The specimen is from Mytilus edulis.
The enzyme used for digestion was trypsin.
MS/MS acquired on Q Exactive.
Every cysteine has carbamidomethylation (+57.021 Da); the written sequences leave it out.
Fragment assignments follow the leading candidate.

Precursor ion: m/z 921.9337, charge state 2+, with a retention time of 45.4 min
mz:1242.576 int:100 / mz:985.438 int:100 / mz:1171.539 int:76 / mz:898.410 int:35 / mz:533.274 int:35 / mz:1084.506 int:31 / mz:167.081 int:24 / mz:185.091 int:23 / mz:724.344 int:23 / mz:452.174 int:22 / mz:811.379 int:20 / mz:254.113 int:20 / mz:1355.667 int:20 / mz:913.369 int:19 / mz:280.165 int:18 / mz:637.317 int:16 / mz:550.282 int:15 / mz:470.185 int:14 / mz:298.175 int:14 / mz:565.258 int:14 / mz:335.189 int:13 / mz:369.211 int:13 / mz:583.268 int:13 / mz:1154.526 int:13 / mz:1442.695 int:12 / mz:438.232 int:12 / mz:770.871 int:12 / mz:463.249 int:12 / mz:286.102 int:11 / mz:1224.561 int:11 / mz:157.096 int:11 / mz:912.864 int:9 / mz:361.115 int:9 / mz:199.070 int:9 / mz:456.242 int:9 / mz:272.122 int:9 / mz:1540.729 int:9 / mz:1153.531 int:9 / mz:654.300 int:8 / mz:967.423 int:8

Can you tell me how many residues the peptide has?
It contains 19 residues.

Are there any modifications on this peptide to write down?
No modification to report.

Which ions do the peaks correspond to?
1242.576,y13
985.438,y10
1171.539,y12
898.410,y9
1084.506,y11
167.081,int(SP-H2O)
185.091,int(SP)
724.344,y7
811.379,y8
254.113,int(SSP-H2O)
1355.667,y14
280.165,int(PSI-H2O)
637.317,y6
550.282,y5
470.185,b5-H2O
298.175,int(PSI)
335.189,y3
369.211,int(PSIA)
583.268,b6-H2O
1154.526,y12-NH3
1442.695,y15
463.249,y4
286.102,b3-H2O
1224.561,y13-H2O
157.096,int(SP-CO)
199.070,b2-H2O
456.242,int(PSIAS)
272.122,int(SSP)
1153.531,y12-H2O
654.300,b7-H2O
967.423,y10-H2O

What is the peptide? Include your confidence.
ESSPSIASVSSSSSSQTSK 99%

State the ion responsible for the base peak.
The peak at m/z 1242.576 belongs to y13, i.e. the last 13 residues (ASVSSSSSSQTSK), charge 1+.

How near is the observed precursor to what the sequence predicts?
Taking 921.9318 as the calculated m/z, the error equals +2.1 ppm.

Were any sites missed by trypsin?
Zero.

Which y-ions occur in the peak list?
y3, y4, y5, y6, y7, y8, y9, y10, y11, y12, y13, y14 and y15.